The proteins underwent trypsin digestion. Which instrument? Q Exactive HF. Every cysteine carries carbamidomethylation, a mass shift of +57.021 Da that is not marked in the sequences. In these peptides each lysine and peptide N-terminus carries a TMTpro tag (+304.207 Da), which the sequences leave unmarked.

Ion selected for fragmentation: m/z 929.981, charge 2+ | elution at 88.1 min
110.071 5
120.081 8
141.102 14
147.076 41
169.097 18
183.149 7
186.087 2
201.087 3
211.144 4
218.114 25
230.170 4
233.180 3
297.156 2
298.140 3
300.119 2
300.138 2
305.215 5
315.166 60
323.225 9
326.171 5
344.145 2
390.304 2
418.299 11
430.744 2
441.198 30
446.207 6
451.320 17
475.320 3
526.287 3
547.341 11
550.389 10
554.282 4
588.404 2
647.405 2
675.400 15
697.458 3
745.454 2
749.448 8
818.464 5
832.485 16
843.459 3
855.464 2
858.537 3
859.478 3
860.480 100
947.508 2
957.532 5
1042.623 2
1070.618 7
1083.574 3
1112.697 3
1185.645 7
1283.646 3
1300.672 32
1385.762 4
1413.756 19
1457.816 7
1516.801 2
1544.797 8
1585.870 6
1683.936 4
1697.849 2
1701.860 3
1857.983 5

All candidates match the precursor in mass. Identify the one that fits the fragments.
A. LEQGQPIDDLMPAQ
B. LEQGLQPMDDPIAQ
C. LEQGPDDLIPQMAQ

A, peptide LEQGQPIDDLMPAQ. How many b and y ions match? 14 for A, 6 for B and 5 for C.

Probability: 99%
Peak labels: 141.102 int(PA-CO) | 147.076 y1+ | 169.097 int(PA) | 183.149 int(PI-CO) | 186.087 int(QG) | 201.087 y2-NH3+ | 211.144 int(PI) | 218.114 y2+ | 297.156 y3-H2O+ | 298.140 y3-NH3+ | 300.138 int(MPA) | 305.215 cleaved tag | 315.166 y3+ | 326.171 int(PID) | 344.145 int(IDD) | 390.304 a1+ | 418.299 b1+ | 441.198 int(PIDD) | 446.207 y4+ | 547.341 b2+ | 554.282 int(PIDDL) | 647.405 a3+ | 675.400 b3+ | 832.485 a5+ | 843.459 b5-NH3+ | 860.480 b5+ | 957.532 b6+ | 1042.623 a7+ | 1070.618 b7+ | 1185.645 b8+ | 1283.646 b9-NH3+ | 1300.672 b9+ | 1385.762 a10+ | 1413.756 b10+ | 1516.801 a11+ | 1544.797 b11+